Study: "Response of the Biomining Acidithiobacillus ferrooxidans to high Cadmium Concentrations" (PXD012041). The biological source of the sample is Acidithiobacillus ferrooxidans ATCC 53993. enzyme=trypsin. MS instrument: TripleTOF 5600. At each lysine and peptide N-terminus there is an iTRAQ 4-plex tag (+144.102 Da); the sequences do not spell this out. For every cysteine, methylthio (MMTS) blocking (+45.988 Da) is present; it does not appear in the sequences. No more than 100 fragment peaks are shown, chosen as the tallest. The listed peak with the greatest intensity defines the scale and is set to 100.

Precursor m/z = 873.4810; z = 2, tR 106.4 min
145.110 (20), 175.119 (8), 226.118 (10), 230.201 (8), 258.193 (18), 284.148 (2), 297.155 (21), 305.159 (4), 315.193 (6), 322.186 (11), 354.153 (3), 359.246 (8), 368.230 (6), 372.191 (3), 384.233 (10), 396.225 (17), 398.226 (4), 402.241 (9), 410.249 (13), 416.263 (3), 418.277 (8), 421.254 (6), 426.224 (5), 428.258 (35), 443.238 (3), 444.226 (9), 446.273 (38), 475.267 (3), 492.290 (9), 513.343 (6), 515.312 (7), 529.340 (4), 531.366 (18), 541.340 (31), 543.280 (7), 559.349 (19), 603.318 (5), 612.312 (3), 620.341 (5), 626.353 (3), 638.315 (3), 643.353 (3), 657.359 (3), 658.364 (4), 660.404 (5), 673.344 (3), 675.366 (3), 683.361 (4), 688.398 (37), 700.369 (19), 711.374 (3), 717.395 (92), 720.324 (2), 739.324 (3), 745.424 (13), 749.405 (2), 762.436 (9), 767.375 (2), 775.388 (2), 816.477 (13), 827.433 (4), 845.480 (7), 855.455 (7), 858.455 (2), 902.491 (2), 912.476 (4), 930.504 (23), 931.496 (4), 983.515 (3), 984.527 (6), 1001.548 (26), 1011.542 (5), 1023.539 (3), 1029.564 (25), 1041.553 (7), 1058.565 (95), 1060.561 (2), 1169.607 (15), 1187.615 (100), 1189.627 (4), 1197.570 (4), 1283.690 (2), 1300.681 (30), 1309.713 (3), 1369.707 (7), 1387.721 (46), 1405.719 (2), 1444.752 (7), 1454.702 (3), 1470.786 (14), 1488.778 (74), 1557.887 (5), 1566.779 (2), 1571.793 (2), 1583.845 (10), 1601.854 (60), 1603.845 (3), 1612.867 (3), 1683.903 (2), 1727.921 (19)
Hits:
- LTSIEGQGVPQAVFR [confident, 99%]
PTMs: only the fixed ones | Molecular formula: C75[13C]3H128N21[15N]O23 | Calculated mass: 1744.9594 Da | Mass error: -6.8 ppm | Explained intensity: 74% | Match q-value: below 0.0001 | Organism: Acidithiobacillus ferrooxidans | Precursor neutral mass: 1744.947 Da | Order not fixed by the main ion series: Q7-G8
Annotation: 1187.615 is y11, 1058.565 is y10, 717.395 is y6, 1488.778 is y14, 1387.721 is y13, 446.273 is b3, 688.398 is b5, 428.258 is b3-H2O, 541.340 is b4-H2O, 1300.681 is y12, 1001.548 is y9, 1029.564 is b9, 930.504 is b8, 297.155 is internal PQA, 145.110 is cleaved tag, 559.349 is b4, 700.369 is y6-NH3, 258.193 is b1, 396.225 is internal VPQA, 1169.607 is y11-H2O, 1470.786 is y14-H2O, 745.424 is b6, 816.477 is y7, 322.186 is y2, 226.118 is internal PQ, 492.290 is y4, 175.119 is y1, 359.246 is b2, 418.277 is a3, 230.201 is a1, 855.455 is b7-H2O, 1369.707 is y13-H2O, 1041.553 is y10-NH3, 421.254 is y3, 984.527 is y9-NH3, 620.341 is y5, 603.318 is y5-NH3, 660.404 is a5, 1011.542 is b9-H2O, 912.476 is b8-H2O, 305.159 is y2-NH3, 475.267 is y4-NH3, 1283.690 is y12-NH3